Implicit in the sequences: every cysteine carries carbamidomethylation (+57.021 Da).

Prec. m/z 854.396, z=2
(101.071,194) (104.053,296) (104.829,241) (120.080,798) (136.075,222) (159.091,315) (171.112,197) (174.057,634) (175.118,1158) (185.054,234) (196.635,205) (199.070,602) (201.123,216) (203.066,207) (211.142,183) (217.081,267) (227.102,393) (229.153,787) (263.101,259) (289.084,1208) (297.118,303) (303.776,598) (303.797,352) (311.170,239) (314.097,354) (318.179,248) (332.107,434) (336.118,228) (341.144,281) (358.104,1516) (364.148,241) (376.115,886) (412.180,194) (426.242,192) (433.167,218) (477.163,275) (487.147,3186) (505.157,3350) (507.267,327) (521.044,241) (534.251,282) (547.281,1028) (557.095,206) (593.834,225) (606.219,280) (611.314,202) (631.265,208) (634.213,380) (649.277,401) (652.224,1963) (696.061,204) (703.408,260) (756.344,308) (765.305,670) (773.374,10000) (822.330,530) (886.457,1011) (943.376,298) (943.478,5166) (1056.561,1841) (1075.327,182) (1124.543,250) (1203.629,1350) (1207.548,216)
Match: [Acetyl]-MDSEFLGIPEGSLDR
Match probability: 99%
Other possibilities: none
Modified residues: acetylation on the N-terminus
Chemical formula: C73H114N18O27S
Monoisotopic mass: 1706.7822 Da
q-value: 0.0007
From protein: Guanine nucleotide exchange factor for Rab-3A-like (LOC116300232, A0A6P8IE66)
Protein positions: 1-15
Measured neutral mass: 1706.777 Da
Peaks accounted for:
104.053	imm M
120.080	imm F
171.112	internal-LG
174.057	b1
175.118	y1
185.054	internal-DS-H2O
199.070	internal-SE-H2O
201.123	internal-SL
203.066	internal-DS
211.142	internal-IP
217.081	internal-SE
227.102	internal-PE
289.084	b2
314.097	internal-DSE-H2O
318.179	internal-FLG
332.107	internal-DSE
358.104	b3-H2O
364.148	internal-SEF
376.115	b3
477.163	a4
487.147	b4-H2O
505.157	b4
547.281	y5
634.213	b5-H2O
652.224	b5
756.344	y7-NH3
765.305	b6
773.374	y7
822.330	b7
886.457	y8
943.478	y9
1056.561	y10
1203.629	y11

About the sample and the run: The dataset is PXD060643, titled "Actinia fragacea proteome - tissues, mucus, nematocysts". Source species: Actinia fragacea. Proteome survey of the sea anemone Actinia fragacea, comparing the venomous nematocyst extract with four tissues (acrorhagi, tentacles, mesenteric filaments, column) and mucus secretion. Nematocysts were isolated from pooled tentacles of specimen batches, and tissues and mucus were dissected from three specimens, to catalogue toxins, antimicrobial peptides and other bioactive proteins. Recorded for this sample: extract: SDT buffer protein extract, trypsin digest. Digestion: trypsin. Fragment spectra were generated by HCD and measured on Q Exactive HF.